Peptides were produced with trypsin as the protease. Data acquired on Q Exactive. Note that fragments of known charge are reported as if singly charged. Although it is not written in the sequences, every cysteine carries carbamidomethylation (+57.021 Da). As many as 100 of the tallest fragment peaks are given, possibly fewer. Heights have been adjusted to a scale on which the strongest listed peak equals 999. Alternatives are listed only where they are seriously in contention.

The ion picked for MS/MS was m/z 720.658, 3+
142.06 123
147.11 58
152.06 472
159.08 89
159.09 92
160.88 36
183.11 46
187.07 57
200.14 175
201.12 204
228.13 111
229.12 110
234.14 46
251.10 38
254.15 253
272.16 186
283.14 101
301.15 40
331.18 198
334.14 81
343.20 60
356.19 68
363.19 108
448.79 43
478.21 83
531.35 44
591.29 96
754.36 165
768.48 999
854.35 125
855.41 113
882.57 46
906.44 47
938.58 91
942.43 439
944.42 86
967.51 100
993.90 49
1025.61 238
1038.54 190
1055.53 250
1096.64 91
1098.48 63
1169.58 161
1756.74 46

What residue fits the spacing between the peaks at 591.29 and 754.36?
For a gap of 163.07, the match is tyrosine (Y), with residue mass 163.06.

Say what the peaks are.
  147.11 y1+
  200.14 a2+
  228.13 b2+
  254.15 int AIS-H2O
  272.16 int AIS
  343.20 int AAIS
  356.19 b3+
  363.19 y3+
  478.21 y4+
  591.29 y5+
  754.36 y6+
  855.41 y7+
  942.43 y8+
  1055.53 y9+

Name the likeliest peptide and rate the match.
  NLQMNDSCAAISTYLN[+0.9840]SEK | 0.98

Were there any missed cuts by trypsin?
No missed cleavages.

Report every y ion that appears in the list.
y1, y3, y4, y5, y6, y7, y8 and y9.